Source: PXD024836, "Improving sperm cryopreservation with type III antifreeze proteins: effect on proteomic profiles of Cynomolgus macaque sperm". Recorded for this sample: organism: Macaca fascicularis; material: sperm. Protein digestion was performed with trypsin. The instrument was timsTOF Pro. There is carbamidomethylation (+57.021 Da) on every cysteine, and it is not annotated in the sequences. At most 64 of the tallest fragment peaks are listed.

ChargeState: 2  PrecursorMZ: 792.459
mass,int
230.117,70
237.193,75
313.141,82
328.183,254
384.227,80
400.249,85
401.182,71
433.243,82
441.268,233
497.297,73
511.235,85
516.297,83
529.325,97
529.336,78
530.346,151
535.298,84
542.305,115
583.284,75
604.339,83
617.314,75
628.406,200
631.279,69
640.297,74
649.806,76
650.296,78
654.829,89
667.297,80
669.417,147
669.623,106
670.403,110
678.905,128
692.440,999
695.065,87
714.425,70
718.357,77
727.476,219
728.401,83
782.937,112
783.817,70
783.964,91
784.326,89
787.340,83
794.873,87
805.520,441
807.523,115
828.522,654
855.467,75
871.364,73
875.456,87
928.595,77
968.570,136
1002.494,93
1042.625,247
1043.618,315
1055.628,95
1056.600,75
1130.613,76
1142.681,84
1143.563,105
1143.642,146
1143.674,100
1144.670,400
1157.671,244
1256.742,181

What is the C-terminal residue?
Arginine [R].

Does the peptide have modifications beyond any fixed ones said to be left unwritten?
Yes. The peptide carries the following: deamidation on N6.

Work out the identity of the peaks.
y4 at 529.336, y5 at 628.406, y6 at 727.476, y7 at 828.522, y9 at 1042.625, y10 at 1143.674, y11 at 1256.742, b3 at 328.183, b4 at 441.268, b5 at 542.305, y12-H2O²⁺ at 669.417, precursor-NH3²⁺ at 783.964

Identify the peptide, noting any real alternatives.
- DIVLTN(deam)VTVVQLLR | 0.95